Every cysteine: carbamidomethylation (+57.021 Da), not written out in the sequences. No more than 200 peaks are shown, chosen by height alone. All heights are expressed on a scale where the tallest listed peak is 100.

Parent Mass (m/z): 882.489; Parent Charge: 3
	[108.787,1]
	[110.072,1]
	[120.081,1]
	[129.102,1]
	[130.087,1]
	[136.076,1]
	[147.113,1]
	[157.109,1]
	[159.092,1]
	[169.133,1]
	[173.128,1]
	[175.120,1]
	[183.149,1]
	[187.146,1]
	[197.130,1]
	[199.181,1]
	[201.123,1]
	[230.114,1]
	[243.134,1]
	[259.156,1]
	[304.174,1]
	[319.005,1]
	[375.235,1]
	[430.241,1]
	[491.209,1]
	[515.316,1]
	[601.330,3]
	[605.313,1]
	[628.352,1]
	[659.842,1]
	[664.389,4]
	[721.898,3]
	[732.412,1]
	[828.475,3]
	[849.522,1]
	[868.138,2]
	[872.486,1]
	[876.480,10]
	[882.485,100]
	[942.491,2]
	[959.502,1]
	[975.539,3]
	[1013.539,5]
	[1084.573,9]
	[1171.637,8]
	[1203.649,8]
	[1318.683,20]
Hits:
1) RFPVQSLFLDDLLAATTRPESLR: good
PTMs: none
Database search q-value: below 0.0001
Source protein: DEAH-box RNA/DNA helicase, putative (BN1205_009850, B9QI34)
Protein positions: 480-502
Neutral mass: 2644.445 Da
Order not shown by the fragments: R1-F2, P3-Q5, S6-L7, L9-D10, L12-R18, P19-E20, S21-L22
Marked peaks: {"120.081": "imm. F", "157.109": "y1-H2O", "169.133": "PV-CO internal", "173.128": "SL-CO internal", "175.120": "y1", "197.130": "PV internal", "201.123": "SL internal", "304.174": "b2", "375.235": "y3", "430.241": "ATTR internal", "491.209": "FLDD internal", "601.330": "y5", "628.352": "b5", "659.842": "b11++", "664.389": "y12++", "721.898": "y13++", "828.475": "b7", "876.480": "precursor-H2O+++", "882.485": "precursor+++", "942.491": "y8-NH3", "975.539": "b8", "1013.539": "y9-NH3", "1084.573": "y10-NH3", "1171.637": "y21++", "1203.649": "b10", "1318.683": "b11"}

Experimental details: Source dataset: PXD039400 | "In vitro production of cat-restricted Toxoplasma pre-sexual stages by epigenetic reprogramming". The study covers Homo sapiens and Toxoplasma gondii RH. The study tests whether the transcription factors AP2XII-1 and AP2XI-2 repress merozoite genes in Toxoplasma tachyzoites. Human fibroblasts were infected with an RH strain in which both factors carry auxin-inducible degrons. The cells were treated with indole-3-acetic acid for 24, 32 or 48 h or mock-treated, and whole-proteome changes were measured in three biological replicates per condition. The sample: strain: RH AP2XII-1 mAID / AP2XI-2 mAID; material: infected human foreskin fibroblast cells; genotype: AP2XII-1 and AP2XI-2 conditional double knockdown (auxin-inducible degron); treatment: indole-3-acetic acid (AP2 depletion); time: 48 h; medium: DMEM with 10% fetal bovine serum. Proteolysis: trypsin. Acquisition was done on Q Exactive HF.